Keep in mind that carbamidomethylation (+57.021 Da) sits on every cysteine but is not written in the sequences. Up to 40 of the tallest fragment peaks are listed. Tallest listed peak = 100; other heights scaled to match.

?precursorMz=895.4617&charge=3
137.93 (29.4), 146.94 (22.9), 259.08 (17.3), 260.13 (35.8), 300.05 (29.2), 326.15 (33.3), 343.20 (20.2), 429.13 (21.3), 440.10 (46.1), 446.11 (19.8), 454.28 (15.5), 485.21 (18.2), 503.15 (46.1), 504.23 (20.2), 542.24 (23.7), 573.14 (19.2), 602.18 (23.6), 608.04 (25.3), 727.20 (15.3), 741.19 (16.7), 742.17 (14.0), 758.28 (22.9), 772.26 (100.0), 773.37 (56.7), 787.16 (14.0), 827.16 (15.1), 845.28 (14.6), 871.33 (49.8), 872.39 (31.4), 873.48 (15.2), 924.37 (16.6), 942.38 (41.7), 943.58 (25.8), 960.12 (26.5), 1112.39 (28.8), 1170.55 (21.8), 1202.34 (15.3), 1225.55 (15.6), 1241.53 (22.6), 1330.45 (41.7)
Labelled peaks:
146.94,y1 +K
260.13,y2 +L
446.11,y4 +AD
503.15,y5 +G
602.18,y6 +V
772.26,y8 +GL
871.33,y9 +V
942.38,y10 +A
1170.55,y12 +DL
1241.53,y13 +A
1330.45,b12
758.28,b14(2+) +IA
485.21,y5-H2O
924.37,y10-H2O
727.20,b7-H2O
827.16,b8-NH3
429.13,b4 or y4-NH3
504.23,y5 M+1
773.37,y8 M+1
872.39,y9 M+1
Top candidate: AM[Oxidation]PLDNSVDLEEIADLAVGLVGADLK
Confidence: 99%
Mods: oxidation on M2
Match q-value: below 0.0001
Protein match: Vesicle-fusing ATPase (Tery_2337, Q112L7)
Residues: 288-313
Organism: Trichodesmium erythraeum
Observed mass: 2683.363 Da
Residues whose order the peaks leave open: A1-E12, D15-L16, G19-L20, A23-D24

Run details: Taxonomy: Trichodesmium erythraeum IMS101. Proteins extracted, embedded in polyacrylamide tube gel, reduced, alkylated, trypsin digested, peptides extracted; label-free LC-MS/MS on Orbitrap Fusion. Conditions of this sample: strain: IMS101. Cleaved with trypsin. The mass spectrometer was Orbitrap Fusion. Fragment tolerance: 0.5 m/z.